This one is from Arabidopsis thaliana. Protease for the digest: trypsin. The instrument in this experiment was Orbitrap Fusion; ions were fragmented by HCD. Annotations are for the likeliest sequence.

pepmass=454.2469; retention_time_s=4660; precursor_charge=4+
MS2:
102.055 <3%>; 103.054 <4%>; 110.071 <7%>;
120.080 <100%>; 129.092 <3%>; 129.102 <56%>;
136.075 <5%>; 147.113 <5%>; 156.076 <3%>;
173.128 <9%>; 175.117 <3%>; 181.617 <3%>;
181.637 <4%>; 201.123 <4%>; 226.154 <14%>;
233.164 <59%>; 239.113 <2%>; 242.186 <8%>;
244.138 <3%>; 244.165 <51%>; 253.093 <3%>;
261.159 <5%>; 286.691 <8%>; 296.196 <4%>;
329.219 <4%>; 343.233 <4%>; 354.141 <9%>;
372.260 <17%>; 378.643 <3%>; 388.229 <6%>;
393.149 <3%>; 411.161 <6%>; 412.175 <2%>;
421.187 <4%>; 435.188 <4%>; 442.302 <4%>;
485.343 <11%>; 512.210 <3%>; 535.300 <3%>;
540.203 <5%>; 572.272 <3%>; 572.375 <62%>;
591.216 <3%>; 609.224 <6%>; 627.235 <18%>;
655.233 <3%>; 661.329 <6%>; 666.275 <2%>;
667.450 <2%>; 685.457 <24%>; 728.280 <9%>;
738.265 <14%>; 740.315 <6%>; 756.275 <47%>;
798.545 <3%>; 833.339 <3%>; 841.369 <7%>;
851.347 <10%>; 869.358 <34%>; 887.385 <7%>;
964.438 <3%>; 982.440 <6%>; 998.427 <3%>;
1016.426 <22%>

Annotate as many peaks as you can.
Imm-E 102.055, Imm-H 110.071, Imm-F 120.080, y1-H2O 129.102, y1 147.113, internal LS-CO 173.128, internal LS 201.123, y2-H2O 226.154, a2 233.164, internal HT 239.113, internal LK 242.186, y2 244.165, internal DH 253.093, b2 261.159, y5++ 286.691, internal SLK 329.219, y6++ 343.233, internal TDH 354.141, y3 372.260, internal DHTG 411.161, b8-H2O++ 435.188, internal LSLK 442.302, y4 485.343, y5 572.375, y6-H2O 667.450, y6 685.457, y7 798.545, b8 887.385, b9-H2O 998.427, b9 1016.426

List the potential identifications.
FITDHTGDELLSLKPK (99%)

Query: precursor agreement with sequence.
Computed m/z 454.2478, giving -2.0 ppm error.

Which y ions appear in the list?
y1, y2, y3, y4, y5, y6 and y7.

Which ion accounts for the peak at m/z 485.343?
m/z 485.343 is identified as y4, representing the last 4 residues (LKPK), charge 1+.